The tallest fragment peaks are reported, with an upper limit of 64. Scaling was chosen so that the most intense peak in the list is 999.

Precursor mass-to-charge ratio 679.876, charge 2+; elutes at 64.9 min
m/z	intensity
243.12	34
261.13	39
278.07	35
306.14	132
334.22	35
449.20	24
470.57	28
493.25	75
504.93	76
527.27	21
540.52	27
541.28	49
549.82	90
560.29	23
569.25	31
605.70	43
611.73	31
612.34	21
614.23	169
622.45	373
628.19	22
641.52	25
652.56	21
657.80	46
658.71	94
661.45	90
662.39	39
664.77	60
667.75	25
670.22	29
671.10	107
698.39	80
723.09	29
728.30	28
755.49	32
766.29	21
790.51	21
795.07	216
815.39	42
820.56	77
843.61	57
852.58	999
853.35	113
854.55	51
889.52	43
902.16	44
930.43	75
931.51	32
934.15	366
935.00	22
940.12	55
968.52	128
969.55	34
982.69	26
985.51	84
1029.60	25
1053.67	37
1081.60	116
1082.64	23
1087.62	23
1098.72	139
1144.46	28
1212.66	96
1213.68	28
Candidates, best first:
* DRVVVEGVNIMK	99%
Intensity explained: 26%
Protein's organism: Staphylococcus aureus
Order not fixed by the main ion series: V8-N9
Fragment assignments: 261.13 -> y2-NH3, 278.07 -> y2, 569.25 -> b5, 622.45 -> y11++, 661.45 -> y6, 662.39 -> y6 M+1, 671.10 -> parent-H2O++, 698.39 -> b6, 755.49 -> b7, 790.51 -> y7, 889.52 -> y8, 968.52 -> b9, 969.55 -> b9 M+1, 1081.60 -> b10, 1082.64 -> b10 M+1, 1087.62 -> y10, 1212.66 -> b11, 1213.68 -> b11 M+1

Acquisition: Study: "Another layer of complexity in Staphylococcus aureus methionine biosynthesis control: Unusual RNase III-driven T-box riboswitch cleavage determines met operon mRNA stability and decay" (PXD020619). Species: Staphylococcus aureus subsp. aureus str. Newman. Conditions of this sample: strain: Newman; material: cells; medium: chemically defined medium without methionine; treatment: methionine addition after methionine deprivation; dose: 10 mM methionine; time: 60 min after methionine addition; method: Orbitrap Elite, label-free. Digested with trypsin. Dissociation method: CID. Fragment tolerance: 0.5 m/z.